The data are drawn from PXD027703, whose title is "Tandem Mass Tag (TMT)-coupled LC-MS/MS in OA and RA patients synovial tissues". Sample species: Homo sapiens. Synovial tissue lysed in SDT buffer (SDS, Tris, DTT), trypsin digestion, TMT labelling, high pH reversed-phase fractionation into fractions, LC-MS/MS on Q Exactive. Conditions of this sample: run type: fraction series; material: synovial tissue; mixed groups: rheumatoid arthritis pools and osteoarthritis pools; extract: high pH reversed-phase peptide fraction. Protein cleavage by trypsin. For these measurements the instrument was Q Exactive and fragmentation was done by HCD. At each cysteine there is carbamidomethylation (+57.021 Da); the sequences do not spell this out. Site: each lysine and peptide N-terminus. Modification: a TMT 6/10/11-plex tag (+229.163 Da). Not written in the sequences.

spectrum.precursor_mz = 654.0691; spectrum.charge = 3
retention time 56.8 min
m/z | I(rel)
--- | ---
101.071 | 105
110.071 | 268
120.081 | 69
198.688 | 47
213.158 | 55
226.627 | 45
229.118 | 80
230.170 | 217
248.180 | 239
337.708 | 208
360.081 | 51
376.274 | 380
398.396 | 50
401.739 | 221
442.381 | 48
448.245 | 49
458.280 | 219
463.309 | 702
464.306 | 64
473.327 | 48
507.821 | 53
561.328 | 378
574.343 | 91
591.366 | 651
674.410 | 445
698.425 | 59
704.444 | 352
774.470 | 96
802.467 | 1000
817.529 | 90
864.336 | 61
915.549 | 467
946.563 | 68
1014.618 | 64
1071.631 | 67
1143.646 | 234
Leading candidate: MSLLQLVEILQSK, almost certain
Molecular formula: C83[13C]8H160N18[15N]2O24S | Precursor error: +0.5 ppm | Matched intensity: 75% | Cleavages seen: 11 of 12 | Measured neutral mass: 1959.185 Da | Order not shown by the fragments: M1-S2
Fragment ions: 802.467 -> b(5)+, 463.309 -> y(2)+, 591.366 -> y(3)+, 915.549 -> b(6)+, 674.410 -> b(4)+, 376.274 -> y(1)+, 561.328 -> b(3)+, 704.444 -> y(4)+, 1143.646 -> b(8)+, 230.170 -> whole tag, 101.071 -> Imm-Q, 774.470 -> a(5)+, 574.343 -> y(3)-NH3+, 817.529 -> y(5)+, 229.118 -> internal-VE, 946.563 -> y(6)+, 1014.618 -> b(7)+, 213.158 -> internal-LV, 448.245 -> b(2)+